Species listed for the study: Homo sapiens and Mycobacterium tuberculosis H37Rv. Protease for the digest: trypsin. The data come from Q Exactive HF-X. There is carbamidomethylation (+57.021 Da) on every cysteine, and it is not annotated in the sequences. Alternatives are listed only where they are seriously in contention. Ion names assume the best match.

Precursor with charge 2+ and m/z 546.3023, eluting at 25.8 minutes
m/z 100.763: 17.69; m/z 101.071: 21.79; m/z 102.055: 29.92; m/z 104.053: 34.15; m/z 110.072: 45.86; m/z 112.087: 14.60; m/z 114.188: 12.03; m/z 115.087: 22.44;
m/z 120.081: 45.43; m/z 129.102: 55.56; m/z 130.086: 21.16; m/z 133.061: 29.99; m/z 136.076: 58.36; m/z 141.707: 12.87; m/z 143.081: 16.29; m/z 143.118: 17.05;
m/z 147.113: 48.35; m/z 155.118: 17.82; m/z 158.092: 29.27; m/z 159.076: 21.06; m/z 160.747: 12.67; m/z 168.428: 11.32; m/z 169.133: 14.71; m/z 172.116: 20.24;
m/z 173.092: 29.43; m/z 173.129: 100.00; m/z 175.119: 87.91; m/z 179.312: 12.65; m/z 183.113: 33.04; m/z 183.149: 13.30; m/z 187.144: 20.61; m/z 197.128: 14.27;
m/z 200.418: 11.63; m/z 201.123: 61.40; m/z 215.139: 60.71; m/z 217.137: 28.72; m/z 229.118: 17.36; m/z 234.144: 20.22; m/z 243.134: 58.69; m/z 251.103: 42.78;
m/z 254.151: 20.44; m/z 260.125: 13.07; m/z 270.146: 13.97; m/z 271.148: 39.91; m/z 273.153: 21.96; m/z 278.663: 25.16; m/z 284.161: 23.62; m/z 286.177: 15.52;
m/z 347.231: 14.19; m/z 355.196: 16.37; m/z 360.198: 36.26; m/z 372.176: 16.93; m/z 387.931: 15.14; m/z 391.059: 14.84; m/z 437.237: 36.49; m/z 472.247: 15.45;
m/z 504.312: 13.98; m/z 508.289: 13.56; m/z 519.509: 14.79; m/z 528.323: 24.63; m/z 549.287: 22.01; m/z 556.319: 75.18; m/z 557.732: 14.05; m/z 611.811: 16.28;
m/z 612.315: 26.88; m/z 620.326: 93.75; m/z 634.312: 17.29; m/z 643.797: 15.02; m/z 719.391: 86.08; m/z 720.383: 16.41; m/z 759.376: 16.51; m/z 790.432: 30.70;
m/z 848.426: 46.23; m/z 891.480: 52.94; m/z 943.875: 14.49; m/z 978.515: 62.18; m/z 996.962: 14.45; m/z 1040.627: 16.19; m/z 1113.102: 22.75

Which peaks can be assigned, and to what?
y1 +K (147.113) | y2 +S (234.144) | y3 +L (347.231) | y5 +SD (549.287) | y6 +A (620.326) | y7 +V (719.391) | y7(2+) (360.198) | y8 +A (790.432) | y9 +T (891.480) | y10 +S (978.515) | b2 +IS (201.123) | y1-H2O (129.102) | y1-NH3 (130.086) | y9-H2O(2+) (437.237) | b2-H2O (183.113) | b3-H2O (284.161) | b4-H2O (355.196) | a2 (173.129) | internal STA (260.125)

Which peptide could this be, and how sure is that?
1. ISTAVASDLSK (99%)

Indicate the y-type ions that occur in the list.
y1, y2, y3, y5, y6, y7, y8, y9 and y10.

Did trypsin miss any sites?
The peptide contains none.